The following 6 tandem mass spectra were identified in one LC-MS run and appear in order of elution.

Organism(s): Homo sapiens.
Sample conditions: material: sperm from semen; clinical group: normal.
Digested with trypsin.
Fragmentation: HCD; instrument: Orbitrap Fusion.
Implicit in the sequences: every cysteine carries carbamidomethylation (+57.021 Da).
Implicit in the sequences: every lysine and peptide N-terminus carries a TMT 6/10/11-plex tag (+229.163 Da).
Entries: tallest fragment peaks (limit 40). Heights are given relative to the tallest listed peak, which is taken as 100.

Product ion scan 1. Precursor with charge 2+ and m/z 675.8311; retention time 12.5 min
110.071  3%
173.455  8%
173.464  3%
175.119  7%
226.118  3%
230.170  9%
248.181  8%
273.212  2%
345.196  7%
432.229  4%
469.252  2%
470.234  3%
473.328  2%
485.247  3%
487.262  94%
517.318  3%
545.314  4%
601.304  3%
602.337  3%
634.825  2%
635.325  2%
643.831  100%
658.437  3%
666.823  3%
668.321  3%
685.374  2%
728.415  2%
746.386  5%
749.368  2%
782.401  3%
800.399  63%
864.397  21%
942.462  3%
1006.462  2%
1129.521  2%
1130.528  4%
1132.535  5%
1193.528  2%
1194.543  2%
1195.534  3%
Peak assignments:
mz,ion
175.119,y1
230.170,whole tag
345.196,b1
432.229,b2
469.252,y4-H2O
470.234,y4-NH3
487.262,y4
517.318,a3
545.314,b3
602.337,b4
643.831,p-CH4SO^2
666.823,p-H2O^2
685.374,b5-CH4SO
749.368,b5
800.399,b6-CH4SO
864.397,b6
942.462,y9-CH4SO
1006.462,y9
Peptide: DSLGM[Oxidation]DPQSR [near certain, 99%]
Theoretical neutral mass: 1349.6448 Da | Matched intensity: 82% | Bond coverage: 7 of 9

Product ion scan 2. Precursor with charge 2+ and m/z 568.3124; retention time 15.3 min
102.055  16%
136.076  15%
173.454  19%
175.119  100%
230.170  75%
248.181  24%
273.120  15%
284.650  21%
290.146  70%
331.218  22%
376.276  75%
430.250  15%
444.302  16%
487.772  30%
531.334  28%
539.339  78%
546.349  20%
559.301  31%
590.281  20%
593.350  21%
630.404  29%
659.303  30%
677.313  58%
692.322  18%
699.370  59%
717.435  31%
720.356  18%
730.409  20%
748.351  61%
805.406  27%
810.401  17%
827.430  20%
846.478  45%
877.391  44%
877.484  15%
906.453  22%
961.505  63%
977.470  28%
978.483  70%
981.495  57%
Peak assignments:
mz,ion
102.055,Imm-E
175.119,y1
230.170,whole tag
273.120,y2-NH3
290.146,y2
331.218,b1
444.302,b2
531.334,b3
559.301,p-H2O^2
630.404,b4
692.322,y6
717.435,b5
805.406,y7
846.478,b6
961.505,b7
Peptide: TLSVSEDR [near certain, 99%]
Theoretical neutral mass: 1134.6084 Da | Matched intensity: 41% | Bond coverage: 7 of 7
Probably co-isolated: AECSAEQCYK (3+), giving y1 376.276, b2 430.250, y2 539.339, b3 590.281, b4 677.313, y3 699.370, b5 748.351, y4 827.430, b6 877.391

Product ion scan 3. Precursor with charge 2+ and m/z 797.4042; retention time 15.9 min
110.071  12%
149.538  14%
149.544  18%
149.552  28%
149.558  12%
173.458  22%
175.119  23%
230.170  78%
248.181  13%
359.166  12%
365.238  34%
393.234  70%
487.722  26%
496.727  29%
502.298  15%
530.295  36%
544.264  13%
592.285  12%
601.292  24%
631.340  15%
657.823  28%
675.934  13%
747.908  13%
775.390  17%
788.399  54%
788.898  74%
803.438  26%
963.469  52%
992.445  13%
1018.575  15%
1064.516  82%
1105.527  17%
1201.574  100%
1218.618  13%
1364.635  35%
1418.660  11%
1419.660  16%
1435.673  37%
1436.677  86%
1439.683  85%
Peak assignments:
mz,ion
110.071,Imm-H
175.119,y1
230.170,whole tag
359.166,y3-NH3
365.238,a1
393.234,b1
487.722,b7-H2O^2
496.727,b7^2
502.298,a2
530.295,b2
544.264,b8-H2O^2
592.285,y11-H2O^2
601.292,y11^2
631.340,b3
657.823,b10-H2O^2
788.399,p-H2O^2
788.898,p-NH3^2
803.438,y8
963.469,y9
992.445,b7
1064.516,y10
1105.527,b8
1201.574,y11
1218.618,b9
Peptide: YHTCGGSLLNSR [near certain, 99%]
Theoretical neutral mass: 1592.7932 Da | Matched intensity: 66% | Bond coverage: 8 of 11

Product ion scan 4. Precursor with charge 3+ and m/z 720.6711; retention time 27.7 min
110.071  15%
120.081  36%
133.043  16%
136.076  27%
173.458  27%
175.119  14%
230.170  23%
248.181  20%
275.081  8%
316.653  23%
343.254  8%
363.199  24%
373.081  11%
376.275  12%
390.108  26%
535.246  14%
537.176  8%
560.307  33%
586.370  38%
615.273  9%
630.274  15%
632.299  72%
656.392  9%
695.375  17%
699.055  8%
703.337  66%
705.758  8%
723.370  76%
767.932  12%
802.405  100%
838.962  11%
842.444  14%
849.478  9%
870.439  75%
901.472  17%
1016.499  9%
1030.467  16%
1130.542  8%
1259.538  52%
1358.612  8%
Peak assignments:
mz,ion
120.081,Imm-F
133.043,Imm-C(cam)
136.076,Imm-Y
175.119,y1
230.170,whole tag
275.081,internal-CN
316.653,y6^2
343.254,b1
363.199,y3
390.108,internal-CND
535.246,y5
537.176,internal-FCND
560.307,b3
615.273,y6-NH3
632.299,y6
695.375,a4
703.337,y7
723.370,b4
802.405,y8
842.444,a5
870.439,b5
901.472,y9
1016.499,y10
1030.467,b6
1130.542,y11
1259.538,b8
1358.612,b9
Peptide: LGCYFCNDVVAPGDSTR [near certain, 99%]
Theoretical neutral mass: 2158.9979 Da | Matched intensity: 80% | Bond coverage: 13 of 16

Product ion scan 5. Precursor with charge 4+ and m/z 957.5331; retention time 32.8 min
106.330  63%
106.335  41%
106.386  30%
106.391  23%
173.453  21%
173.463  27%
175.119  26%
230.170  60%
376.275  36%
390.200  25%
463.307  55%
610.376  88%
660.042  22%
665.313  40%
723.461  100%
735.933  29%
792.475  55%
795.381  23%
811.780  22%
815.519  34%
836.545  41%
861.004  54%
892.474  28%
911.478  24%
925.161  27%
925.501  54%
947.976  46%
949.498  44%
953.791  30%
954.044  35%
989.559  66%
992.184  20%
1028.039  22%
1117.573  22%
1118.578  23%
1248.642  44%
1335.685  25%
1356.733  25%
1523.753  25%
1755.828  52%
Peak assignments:
mz,ion
230.170,whole tag
376.275,y1
463.307,y2
610.376,y3
660.042,b13^3
723.461,y4
735.933,b9^2
792.475,b10^2
836.545,y5
861.004,b11^2
892.474,b20^3
954.044,b12^2
989.559,b13^2
Peptide: VVEKDNDVLLHWAPVEEAGDSTQILFSK [very likely, 90%]
Theoretical neutral mass: 3826.0761 Da | Matched intensity: 44% | Bond coverage: 11 of 27

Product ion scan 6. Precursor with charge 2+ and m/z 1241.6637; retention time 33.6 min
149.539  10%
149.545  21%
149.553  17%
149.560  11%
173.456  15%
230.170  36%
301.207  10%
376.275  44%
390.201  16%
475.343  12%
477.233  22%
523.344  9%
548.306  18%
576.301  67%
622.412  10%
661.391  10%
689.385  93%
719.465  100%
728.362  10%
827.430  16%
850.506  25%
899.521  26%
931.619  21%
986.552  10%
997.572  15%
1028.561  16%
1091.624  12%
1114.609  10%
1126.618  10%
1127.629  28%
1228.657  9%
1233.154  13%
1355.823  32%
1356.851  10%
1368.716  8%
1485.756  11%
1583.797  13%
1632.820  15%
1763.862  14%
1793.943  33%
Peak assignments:
mz,ion
230.170,whole tag
376.275,y1
390.201,b1
475.343,y2
477.233,b2
548.306,a3
576.301,b3
622.412,y3
661.391,a4
689.385,b4
719.465,y4
850.506,y5
899.521,b6
986.552,b7
997.572,y6
1114.609,b8
1126.618,y7
1228.657,b9
1233.154,p-NH3^2
1368.716,y9
1485.756,b11
1583.797,y11
1632.820,b12
1763.862,b13
1793.943,y13
Peptide: CSVLPLSQNQEFMPFVK [near certain, 99%]
Theoretical neutral mass: 2481.3166 Da | Matched intensity: 73% | Bond coverage: 15 of 16
Probably co-isolated: APPSVFAEVPQAQPVLVFK (2+), giving y2 523.344, y6 931.619, b8 1028.561, b9 1127.629, y10 1355.823